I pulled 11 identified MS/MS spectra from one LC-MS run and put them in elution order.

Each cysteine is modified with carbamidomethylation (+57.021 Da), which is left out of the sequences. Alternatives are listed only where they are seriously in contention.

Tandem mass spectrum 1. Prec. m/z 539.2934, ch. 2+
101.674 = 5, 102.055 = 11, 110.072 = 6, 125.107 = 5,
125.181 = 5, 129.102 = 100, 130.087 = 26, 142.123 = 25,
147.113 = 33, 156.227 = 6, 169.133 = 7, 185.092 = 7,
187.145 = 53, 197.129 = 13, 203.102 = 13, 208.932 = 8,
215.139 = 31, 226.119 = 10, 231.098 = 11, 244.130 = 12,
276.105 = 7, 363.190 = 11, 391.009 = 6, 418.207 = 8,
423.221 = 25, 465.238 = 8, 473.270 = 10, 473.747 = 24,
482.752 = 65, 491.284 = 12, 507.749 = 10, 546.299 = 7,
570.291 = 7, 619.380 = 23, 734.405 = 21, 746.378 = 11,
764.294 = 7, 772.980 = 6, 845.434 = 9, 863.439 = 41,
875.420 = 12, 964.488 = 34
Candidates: {"LTEDKKSEK": 0.99}
Mods: none; Calculated monoisotopic mass: 1076.5714 Da; Backbone bonds with an ion: 7 of 8
Marked peaks:
101.674 = 5 [?], 102.055 = 11 [immonium E], 110.072 = 6 [?], 125.107 = 5 [?],
125.181 = 5 [?], 129.102 = 100 [y1-H2O], 130.087 = 26 [y1-NH3], 142.123 = 25 [?],
147.113 = 33 [y1], 156.227 = 6 [?], 169.133 = 7 [?], 185.092 = 7 [?],
187.145 = 53 [a2], 197.129 = 13 [b2-H2O], 203.102 = 13 [int TE-CO], 208.932 = 8 [?],
215.139 = 31 [b2], 226.119 = 10 [?], 231.098 = 11 [int TE], 244.130 = 12 [int DK],
276.105 = 7 [?], 363.190 = 11 [y3], 391.009 = 6 [?], 418.207 = 8 [?],
423.221 = 25 [y7-H2O++], 465.238 = 8 [?], 473.270 = 10 [y4-H2O], 473.747 = 24 [y8-H2O++],
482.752 = 65 [y8++], 491.284 = 12 [y4], 507.749 = 10 [?], 546.299 = 7 [?],
570.291 = 7 [?], 619.380 = 23 [y5], 734.405 = 21 [y6], 746.378 = 11 [?],
764.294 = 7 [?], 772.980 = 6 [?], 845.434 = 9 [y7-H2O], 863.439 = 41 [y7],
875.420 = 12 [?], 964.488 = 34 [y8]

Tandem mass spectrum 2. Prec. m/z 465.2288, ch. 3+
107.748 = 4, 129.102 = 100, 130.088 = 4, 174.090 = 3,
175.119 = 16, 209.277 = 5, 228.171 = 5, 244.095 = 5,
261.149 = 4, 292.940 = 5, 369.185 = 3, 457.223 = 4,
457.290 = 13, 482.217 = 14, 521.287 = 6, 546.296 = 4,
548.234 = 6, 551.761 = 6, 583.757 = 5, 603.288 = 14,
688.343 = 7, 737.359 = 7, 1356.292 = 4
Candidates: {"VKADQDSEAM[Oxidation]KR": 0.90}
Mods: oxidation on M10; Calculated monoisotopic mass: 1392.6667 Da; Backbone bonds with an ion: 5 of 11
Marked peaks:
107.748 = 4 [?], 129.102 = 100 [?], 130.088 = 4 [?], 174.090 = 3 [?],
175.119 = 16 [y1], 209.277 = 5 [?], 228.171 = 5 [b2], 244.095 = 5 [?],
261.149 = 4 [y4++], 292.940 = 5 [?], 369.185 = 3 [y6++], 457.223 = 4 [?],
457.290 = 13 [y4-CH4SO], 482.217 = 14 [y8-NH3++], 521.287 = 6 [y4], 546.296 = 4 [?],
548.234 = 6 [y9++], 551.761 = 6 [y10-CH4SO++], 583.757 = 5 [y10++], 603.288 = 14 [?],
688.343 = 7 [?], 737.359 = 7 [y6], 1356.292 = 4 [?]

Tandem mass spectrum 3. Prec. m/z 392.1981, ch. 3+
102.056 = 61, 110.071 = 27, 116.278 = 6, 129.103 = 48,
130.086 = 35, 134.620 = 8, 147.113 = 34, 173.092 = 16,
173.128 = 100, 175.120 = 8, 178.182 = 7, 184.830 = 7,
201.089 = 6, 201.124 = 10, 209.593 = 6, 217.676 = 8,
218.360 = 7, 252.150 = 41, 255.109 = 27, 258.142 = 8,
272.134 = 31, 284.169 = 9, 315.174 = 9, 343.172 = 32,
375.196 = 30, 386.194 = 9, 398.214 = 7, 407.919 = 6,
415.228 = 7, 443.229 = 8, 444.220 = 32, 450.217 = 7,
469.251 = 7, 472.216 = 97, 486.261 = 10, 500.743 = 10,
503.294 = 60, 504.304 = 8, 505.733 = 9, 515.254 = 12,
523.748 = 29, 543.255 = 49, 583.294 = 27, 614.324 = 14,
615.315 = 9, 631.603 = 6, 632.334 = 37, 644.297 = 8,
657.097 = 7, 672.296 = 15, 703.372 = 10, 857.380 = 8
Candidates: {"DRAEAEAREK": 0.99}
Mods: none; Calculated monoisotopic mass: 1173.5738 Da; Backbone bonds with an ion: 7 of 9
Marked peaks:
102.056 = 61 [immonium E], 110.071 = 27 [?], 116.278 = 6 [?], 129.103 = 48 [y1-H2O],
130.086 = 35 [y1-NH3], 134.620 = 8 [?], 147.113 = 34 [y1], 173.092 = 16 [int AE-CO],
173.128 = 100 [?], 175.120 = 8 [?], 178.182 = 7 [?], 184.830 = 7 [?],
201.089 = 6 [int AE], 201.124 = 10 [?], 209.593 = 6 [?], 217.676 = 8 [?],
218.360 = 7 [?], 252.150 = 41 [y4++], 255.109 = 27 [b2-NH3], 258.142 = 8 [y2-H2O],
272.134 = 31 [b2], 284.169 = 9 [?], 315.174 = 9 [a3], 343.172 = 32 [b3],
375.196 = 30 [?], 386.194 = 9 [precursor-H2O+++], 398.214 = 7 [?], 407.919 = 6 [?],
415.228 = 7 [y3-NH3], 443.229 = 8 [y8-H2O++], 444.220 = 32 [a4], 450.217 = 7 [b8++],
469.251 = 7 [?], 472.216 = 97 [b4], 486.261 = 10 [y4-NH3], 500.743 = 10 [?],
503.294 = 60 [y4], 504.304 = 8 [?], 505.733 = 9 [b9-H2O++], 515.254 = 12 [a5],
523.748 = 29 [?], 543.255 = 49 [b5], 583.294 = 27 [?], 614.324 = 14 [y5-H2O],
615.315 = 9 [y5-NH3], 631.603 = 6 [?], 632.334 = 37 [y5], 644.297 = 8 [a6],
657.097 = 7 [?], 672.296 = 15 [b6], 703.372 = 10 [y6], 857.380 = 8 [?]

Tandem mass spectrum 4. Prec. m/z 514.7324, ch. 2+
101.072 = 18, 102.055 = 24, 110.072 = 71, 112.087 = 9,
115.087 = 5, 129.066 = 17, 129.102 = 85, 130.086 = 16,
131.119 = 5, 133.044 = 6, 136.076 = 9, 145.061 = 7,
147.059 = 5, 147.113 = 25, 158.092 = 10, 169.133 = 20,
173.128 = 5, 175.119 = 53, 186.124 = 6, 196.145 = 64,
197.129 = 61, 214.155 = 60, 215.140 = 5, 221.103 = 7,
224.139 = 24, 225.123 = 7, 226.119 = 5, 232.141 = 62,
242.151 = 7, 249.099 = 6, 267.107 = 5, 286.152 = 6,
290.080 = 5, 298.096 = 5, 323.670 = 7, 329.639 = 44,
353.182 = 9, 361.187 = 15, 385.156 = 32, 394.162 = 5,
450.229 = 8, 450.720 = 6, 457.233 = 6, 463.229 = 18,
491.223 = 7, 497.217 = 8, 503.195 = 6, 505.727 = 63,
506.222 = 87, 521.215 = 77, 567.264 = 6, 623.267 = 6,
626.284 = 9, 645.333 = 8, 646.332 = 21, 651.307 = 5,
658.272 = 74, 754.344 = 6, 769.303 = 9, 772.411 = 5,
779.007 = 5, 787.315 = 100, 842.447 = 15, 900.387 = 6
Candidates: {"QIEHCEGR": 0.99}
Mods: only the fixed ones; Calculated monoisotopic mass: 1027.4505 Da; Backbone bonds with an ion: 6 of 7
Marked peaks:
101.072 = 18 [a1], 102.055 = 24 [immonium E], 110.072 = 71 [immonium H], 112.087 = 9 [immonium R-NH3],
115.087 = 5 [?], 129.066 = 17 [?], 129.102 = 85 [?], 130.086 = 16 [?],
131.119 = 5 [?], 133.044 = 6 [immonium C(cam)], 136.076 = 9 [?], 145.061 = 7 [?],
147.059 = 5 [?], 147.113 = 25 [?], 158.092 = 10 [y1-NH3], 169.133 = 20 [?],
173.128 = 5 [?], 175.119 = 53 [y1], 186.124 = 6 [?], 196.145 = 64 [?],
197.129 = 61 [?], 214.155 = 60 [a2], 215.140 = 5 [?], 221.103 = 7 [?],
224.139 = 24 [b2-H2O], 225.123 = 7 [b2-NH3], 226.119 = 5 [?], 232.141 = 62 [y2],
242.151 = 7 [b2], 249.099 = 6 [int EH-H2O], 267.107 = 5 [int EH], 286.152 = 6 [?],
290.080 = 5 [int CE], 298.096 = 5 [int HC], 323.670 = 7 [?], 329.639 = 44 [y5++],
353.182 = 9 [b3-H2O], 361.187 = 15 [y3], 385.156 = 32 [y6-H2O++], 394.162 = 5 [y6++],
450.229 = 8 [?], 450.720 = 6 [?], 457.233 = 6 [?], 463.229 = 18 [?],
491.223 = 7 [b4-NH3], 497.217 = 8 [?], 503.195 = 6 [?], 505.727 = 63 [precursor-H2O++],
506.222 = 87 [precursor-NH3++], 521.215 = 77 [y4], 567.264 = 6 [?], 623.267 = 6 [?],
626.284 = 9 [?], 645.333 = 8 [?], 646.332 = 21 [?], 651.307 = 5 [?],
658.272 = 74 [y5], 754.344 = 6 [?], 769.303 = 9 [y6-H2O], 772.411 = 5 [?],
779.007 = 5 [?], 787.315 = 100 [y6], 842.447 = 15 [?], 900.387 = 6 [?]

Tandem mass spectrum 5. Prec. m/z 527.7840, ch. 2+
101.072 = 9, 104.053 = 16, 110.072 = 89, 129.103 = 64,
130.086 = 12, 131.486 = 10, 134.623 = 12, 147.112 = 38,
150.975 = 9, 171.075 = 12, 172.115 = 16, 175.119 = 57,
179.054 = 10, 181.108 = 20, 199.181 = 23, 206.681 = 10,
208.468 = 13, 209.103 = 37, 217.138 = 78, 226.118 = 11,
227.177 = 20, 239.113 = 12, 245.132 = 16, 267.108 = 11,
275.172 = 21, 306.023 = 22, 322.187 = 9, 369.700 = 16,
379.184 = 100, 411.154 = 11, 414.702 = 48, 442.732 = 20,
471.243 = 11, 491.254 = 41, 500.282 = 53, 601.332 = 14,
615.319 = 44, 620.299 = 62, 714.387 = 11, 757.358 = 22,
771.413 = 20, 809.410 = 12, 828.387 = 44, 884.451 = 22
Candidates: {"LLAHESTQR": 0.99}
Mods: none; Calculated monoisotopic mass: 1053.5567 Da; Backbone bonds with an ion: 6 of 8
Marked peaks:
101.072 = 9 [immonium Q], 104.053 = 16 [?], 110.072 = 89 [immonium H], 129.103 = 64 [?],
130.086 = 12 [?], 131.486 = 10 [?], 134.623 = 12 [?], 147.112 = 38 [?],
150.975 = 9 [?], 171.075 = 12 [?], 172.115 = 16 [?], 175.119 = 57 [y1],
179.054 = 10 [?], 181.108 = 20 [int AH-CO], 199.181 = 23 [a2], 206.681 = 10 [?],
208.468 = 13 [?], 209.103 = 37 [int AH], 217.138 = 78 [?], 226.118 = 11 [?],
227.177 = 20 [b2], 239.113 = 12 [int HE-CO], 245.132 = 16 [?], 267.108 = 11 [int HE],
275.172 = 21 [?], 306.023 = 22 [?], 322.187 = 9 [int LAH], 369.700 = 16 [?],
379.184 = 100 [y6++], 411.154 = 11 [?], 414.702 = 48 [y7++], 442.732 = 20 [?],
471.243 = 11 [y8++], 491.254 = 41 [y4], 500.282 = 53 [?], 601.332 = 14 [?],
615.319 = 44 [?], 620.299 = 62 [y5], 714.387 = 11 [?], 757.358 = 22 [y6],
771.413 = 20 [?], 809.410 = 12 [?], 828.387 = 44 [y7], 884.451 = 22 [?]

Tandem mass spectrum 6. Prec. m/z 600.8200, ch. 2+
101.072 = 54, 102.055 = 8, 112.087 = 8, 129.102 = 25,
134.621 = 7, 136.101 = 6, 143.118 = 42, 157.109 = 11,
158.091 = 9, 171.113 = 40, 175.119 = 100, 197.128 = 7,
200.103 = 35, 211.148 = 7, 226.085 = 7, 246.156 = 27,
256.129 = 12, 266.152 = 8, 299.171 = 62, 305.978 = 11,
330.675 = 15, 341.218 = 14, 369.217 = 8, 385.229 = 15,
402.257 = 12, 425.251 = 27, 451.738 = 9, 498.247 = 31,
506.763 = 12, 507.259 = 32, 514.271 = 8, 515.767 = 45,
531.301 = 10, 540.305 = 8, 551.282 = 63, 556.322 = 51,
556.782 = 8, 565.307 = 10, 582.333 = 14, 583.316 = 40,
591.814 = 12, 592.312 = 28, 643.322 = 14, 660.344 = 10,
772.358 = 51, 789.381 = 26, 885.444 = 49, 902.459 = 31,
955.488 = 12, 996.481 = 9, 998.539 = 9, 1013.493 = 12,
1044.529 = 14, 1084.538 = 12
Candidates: {"VAQLEEERAR": 0.99}
Mods: none; Calculated monoisotopic mass: 1199.6258 Da; Backbone bonds with an ion: 9 of 9
Marked peaks:
101.072 = 54 [immonium Q], 102.055 = 8 [immonium E], 112.087 = 8 [immonium R-NH3], 129.102 = 25 [?],
134.621 = 7 [?], 136.101 = 6 [?], 143.118 = 42 [a2], 157.109 = 11 [y1-H2O],
158.091 = 9 [y1-NH3], 171.113 = 40 [b2], 175.119 = 100 [y1], 197.128 = 7 [?],
200.103 = 35 [int AQ], 211.148 = 7 [?], 226.085 = 7 [?], 246.156 = 27 [y2],
256.129 = 12 [?], 266.152 = 8 [?], 299.171 = 62 [b3], 305.978 = 11 [?],
330.675 = 15 [y5++], 341.218 = 14 [?], 369.217 = 8 [?], 385.229 = 15 [y3-NH3],
402.257 = 12 [y3], 425.251 = 27 [?], 451.738 = 9 [y7++], 498.247 = 31 [?],
506.763 = 12 [y8-H2O++], 507.259 = 32 [y8-NH3++], 514.271 = 8 [y4-NH3], 515.767 = 45 [y8++],
531.301 = 10 [y4], 540.305 = 8 [?], 551.282 = 63 [y9++], 556.322 = 51 [?],
556.782 = 8 [?], 565.307 = 10 [?], 582.333 = 14 [?], 583.316 = 40 [?],
591.814 = 12 [precursor-H2O++], 592.312 = 28 [precursor-NH3++], 643.322 = 14 [y5-NH3], 660.344 = 10 [y5],
772.358 = 51 [y6-NH3], 789.381 = 26 [y6], 885.444 = 49 [y7-NH3], 902.459 = 31 [?],
955.488 = 12 [b8], 996.481 = 9 [?], 998.539 = 9 [?], 1013.493 = 12 [y8-NH3],
1044.529 = 14 [?], 1084.538 = 12 [y9-NH3]

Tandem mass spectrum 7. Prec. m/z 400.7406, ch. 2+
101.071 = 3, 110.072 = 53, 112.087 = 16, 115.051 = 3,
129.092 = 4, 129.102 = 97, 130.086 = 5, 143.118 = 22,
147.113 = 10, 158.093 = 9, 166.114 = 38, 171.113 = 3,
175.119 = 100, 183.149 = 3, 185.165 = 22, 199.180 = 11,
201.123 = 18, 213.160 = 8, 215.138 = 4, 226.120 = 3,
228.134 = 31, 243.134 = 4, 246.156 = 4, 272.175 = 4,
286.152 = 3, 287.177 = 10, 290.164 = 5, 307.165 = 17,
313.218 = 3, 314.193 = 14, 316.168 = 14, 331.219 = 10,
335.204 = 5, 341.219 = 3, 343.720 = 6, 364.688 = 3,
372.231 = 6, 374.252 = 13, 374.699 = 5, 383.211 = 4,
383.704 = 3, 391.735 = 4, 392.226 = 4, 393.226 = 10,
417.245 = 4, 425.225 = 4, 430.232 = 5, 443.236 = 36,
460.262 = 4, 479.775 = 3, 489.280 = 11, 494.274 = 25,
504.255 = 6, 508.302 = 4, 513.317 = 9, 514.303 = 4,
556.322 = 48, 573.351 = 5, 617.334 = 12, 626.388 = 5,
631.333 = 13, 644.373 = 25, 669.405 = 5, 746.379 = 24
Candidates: {"GGLLERR": 0.99}
Mods: none; Calculated monoisotopic mass: 799.4664 Da; Backbone bonds with an ion: 6 of 6
Marked peaks:
101.071 = 3 [?], 110.072 = 53 [?], 112.087 = 16 [immonium R-NH3], 115.051 = 3 [b2],
129.092 = 4 [?], 129.102 = 97 [?], 130.086 = 5 [?], 143.118 = 22 [?],
147.113 = 10 [?], 158.093 = 9 [y1-NH3], 166.114 = 38 [?], 171.113 = 3 [?],
175.119 = 100 [y1], 183.149 = 3 [?], 185.165 = 22 [?], 199.180 = 11 [?],
201.123 = 18 [?], 213.160 = 8 [?], 215.138 = 4 [?], 226.120 = 3 [?],
228.134 = 31 [b3], 243.134 = 4 [?], 246.156 = 4 [?], 272.175 = 4 [?],
286.152 = 3 [?], 287.177 = 10 [y4++], 290.164 = 5 [?], 307.165 = 17 [?],
313.218 = 3 [?], 314.193 = 14 [y2-NH3], 316.168 = 14 [?], 331.219 = 10 [y2],
335.204 = 5 [y5-NH3++], 341.219 = 3 [b4], 343.720 = 6 [y5++], 364.688 = 3 [?],
372.231 = 6 [y6++], 374.252 = 13 [?], 374.699 = 5 [?], 383.211 = 4 [?],
383.704 = 3 [?], 391.735 = 4 [precursor-H2O++], 392.226 = 4 [precursor-NH3++], 393.226 = 10 [?],
417.245 = 4 [?], 425.225 = 4 [?], 430.232 = 5 [?], 443.236 = 36 [y3-NH3],
460.262 = 4 [y3], 479.775 = 3 [?], 489.280 = 11 [?], 494.274 = 25 [?],
504.255 = 6 [?], 508.302 = 4 [?], 513.317 = 9 [?], 514.303 = 4 [?],
556.322 = 48 [y4-NH3], 573.351 = 5 [y4], 617.334 = 12 [?], 626.388 = 5 [?],
631.333 = 13 [?], 644.373 = 25 [?], 669.405 = 5 [y5-NH3], 746.379 = 24 [?]

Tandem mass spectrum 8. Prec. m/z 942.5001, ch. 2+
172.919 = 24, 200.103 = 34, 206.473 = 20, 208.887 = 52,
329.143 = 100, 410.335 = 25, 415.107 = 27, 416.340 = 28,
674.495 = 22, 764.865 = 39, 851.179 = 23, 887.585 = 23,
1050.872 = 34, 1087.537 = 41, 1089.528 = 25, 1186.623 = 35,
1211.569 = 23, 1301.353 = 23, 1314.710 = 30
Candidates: {"AQELQKVQELQQQSAR": 0.90}
Mods: none; Calculated monoisotopic mass: 1882.9861 Da; Backbone bonds with an ion: 5 of 15
Marked peaks:
172.919 = 24 [?], 200.103 = 34 [b2], 206.473 = 20 [?], 208.887 = 52 [?],
329.143 = 100 [b3], 410.335 = 25 [?], 415.107 = 27 [?], 416.340 = 28 [?],
674.495 = 22 [?], 764.865 = 39 [?], 851.179 = 23 [?], 887.585 = 23 [?],
1050.872 = 34 [?], 1087.537 = 41 [y9], 1089.528 = 25 [?], 1186.623 = 35 [y10],
1211.569 = 23 [?], 1301.353 = 23 [?], 1314.710 = 30 [y11]

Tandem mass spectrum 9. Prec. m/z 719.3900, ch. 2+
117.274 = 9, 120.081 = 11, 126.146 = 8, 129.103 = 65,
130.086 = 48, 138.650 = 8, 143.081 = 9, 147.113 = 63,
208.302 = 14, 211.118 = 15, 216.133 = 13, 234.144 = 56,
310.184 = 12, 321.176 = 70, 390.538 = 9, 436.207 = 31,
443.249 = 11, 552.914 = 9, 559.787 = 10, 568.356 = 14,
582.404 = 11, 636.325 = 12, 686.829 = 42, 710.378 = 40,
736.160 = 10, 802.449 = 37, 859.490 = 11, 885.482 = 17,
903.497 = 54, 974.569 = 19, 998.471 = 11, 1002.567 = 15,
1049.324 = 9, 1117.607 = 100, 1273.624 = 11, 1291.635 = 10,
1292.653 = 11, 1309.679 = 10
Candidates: {"ARVLQSFTVDSSK": 0.99}
Mods: none; Calculated monoisotopic mass: 1436.7623 Da; Backbone bonds with an ion: 8 of 12
Marked peaks:
117.274 = 9 [?], 120.081 = 11 [immonium F], 126.146 = 8 [?], 129.103 = 65 [y1-H2O],
130.086 = 48 [y1-NH3], 138.650 = 8 [?], 143.081 = 9 [?], 147.113 = 63 [y1],
208.302 = 14 [?], 211.118 = 15 [b2-NH3], 216.133 = 13 [y2-H2O], 234.144 = 56 [y2],
310.184 = 12 [b3-NH3], 321.176 = 70 [y3], 390.538 = 9 [?], 436.207 = 31 [y4],
443.249 = 11 [b8-H2O++], 552.914 = 9 [?], 559.787 = 10 [?], 568.356 = 14 [b5],
582.404 = 11 [?], 636.325 = 12 [y6], 686.829 = 42 [?], 710.378 = 40 [precursor-H2O++],
736.160 = 10 [?], 802.449 = 37 [b7], 859.490 = 11 [?], 885.482 = 17 [b8-H2O],
903.497 = 54 [b8], 974.569 = 19 [a9], 998.471 = 11 [y9], 1002.567 = 15 [b9],
1049.324 = 9 [?], 1117.607 = 100 [b10], 1273.624 = 11 [?], 1291.635 = 10 [?],
1292.653 = 11 [?], 1309.679 = 10 [?]

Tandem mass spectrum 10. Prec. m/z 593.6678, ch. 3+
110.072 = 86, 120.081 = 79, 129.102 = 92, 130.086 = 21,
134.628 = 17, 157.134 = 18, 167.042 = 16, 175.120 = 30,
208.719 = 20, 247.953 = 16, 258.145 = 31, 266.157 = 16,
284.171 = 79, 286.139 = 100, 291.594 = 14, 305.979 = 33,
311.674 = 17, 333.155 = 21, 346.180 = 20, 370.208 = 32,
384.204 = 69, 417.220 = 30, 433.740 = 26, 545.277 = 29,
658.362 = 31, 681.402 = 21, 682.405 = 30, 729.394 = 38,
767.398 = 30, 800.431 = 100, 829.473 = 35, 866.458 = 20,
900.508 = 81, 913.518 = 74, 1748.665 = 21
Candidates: {"VSEKVSHVLAALQAGNR": 0.99}
Mods: none; Calculated monoisotopic mass: 1777.9799 Da; Backbone bonds with an ion: 9 of 16
Marked peaks:
110.072 = 86 [immonium H], 120.081 = 79 [?], 129.102 = 92 [?], 130.086 = 21 [?],
134.628 = 17 [?], 157.134 = 18 [?], 167.042 = 16 [?], 175.120 = 30 [y1],
208.719 = 20 [?], 247.953 = 16 [?], 258.145 = 31 [int EK], 266.157 = 16 [?],
284.171 = 79 [?], 286.139 = 100 [?], 291.594 = 14 [?], 305.979 = 33 [?],
311.674 = 17 [?], 333.155 = 21 [?], 346.180 = 20 [y3], 370.208 = 32 [int LQAG],
384.204 = 69 [b7++], 417.220 = 30 [y4], 433.740 = 26 [b8++], 545.277 = 29 [y5],
658.362 = 31 [y6], 681.402 = 21 [?], 682.405 = 30 [?], 729.394 = 38 [y7],
767.398 = 30 [b7], 800.431 = 100 [y8], 829.473 = 35 [?], 866.458 = 20 [b8],
900.508 = 81 [?], 913.518 = 74 [y9], 1748.665 = 21 [?]

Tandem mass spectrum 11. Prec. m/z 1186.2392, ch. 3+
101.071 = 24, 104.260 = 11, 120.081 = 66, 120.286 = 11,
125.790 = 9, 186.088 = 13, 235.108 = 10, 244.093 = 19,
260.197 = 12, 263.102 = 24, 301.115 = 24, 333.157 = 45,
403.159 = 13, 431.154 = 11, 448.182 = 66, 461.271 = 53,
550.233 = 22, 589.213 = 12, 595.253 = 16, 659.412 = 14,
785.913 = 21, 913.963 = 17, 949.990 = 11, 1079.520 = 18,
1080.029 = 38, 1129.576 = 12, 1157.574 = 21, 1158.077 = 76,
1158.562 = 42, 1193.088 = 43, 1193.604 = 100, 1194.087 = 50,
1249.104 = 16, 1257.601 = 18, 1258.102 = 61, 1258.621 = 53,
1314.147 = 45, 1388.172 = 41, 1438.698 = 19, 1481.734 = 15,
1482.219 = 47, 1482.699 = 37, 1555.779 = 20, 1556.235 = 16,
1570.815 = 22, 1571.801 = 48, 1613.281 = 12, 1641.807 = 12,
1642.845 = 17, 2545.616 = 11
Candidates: {"FGQDFSTFLEAGVEMAGQAPSQEDRAQVVSNLK": 0.90}
Mods: none; Calculated monoisotopic mass: 3555.6940 Da; Backbone bonds with an ion: 13 of 32
Marked peaks:
101.071 = 24 [immonium Q], 104.260 = 11 [?], 120.081 = 66 [immonium F], 120.286 = 11 [?],
125.790 = 9 [?], 186.088 = 13 [?], 235.108 = 10 [?], 244.093 = 19 [?],
260.197 = 12 [y2], 263.102 = 24 [?], 301.115 = 24 [int GQD], 333.157 = 45 [b3],
403.159 = 13 [?], 431.154 = 11 [b4-NH3], 448.182 = 66 [b4], 461.271 = 53 [y4],
550.233 = 22 [?], 589.213 = 12 [?], 595.253 = 16 [b5], 659.412 = 14 [y6],
785.913 = 21 [y14++], 913.963 = 17 [y17++], 949.990 = 11 [?], 1079.520 = 18 [y20++],
1080.029 = 38 [y20++ M+1], 1129.576 = 12 [?], 1157.574 = 21 [y22++], 1158.077 = 76 [?],
1158.562 = 42 [?], 1193.088 = 43 [y23++], 1193.604 = 100 [?], 1194.087 = 50 [?],
1249.104 = 16 [y24-NH3++], 1257.601 = 18 [y24++], 1258.102 = 61 [?], 1258.621 = 53 [?],
1314.147 = 45 [y25++], 1388.172 = 41 [?], 1438.698 = 19 [?], 1481.734 = 15 [y28++],
1482.219 = 47 [?], 1482.699 = 37 [?], 1555.779 = 20 [?], 1556.235 = 16 [?],
1570.815 = 22 [y14], 1571.801 = 48 [?], 1613.281 = 12 [?], 1641.807 = 12 [?],
1642.845 = 17 [?], 2545.616 = 11 [?]

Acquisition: Source species: Homo sapiens. Experimental condition: run type: fraction series; material: kidney cortex biopsy, pooled; fraction: gel slice 04. The digest was prepared with trypsin. Which instrument? Q Exactive HF.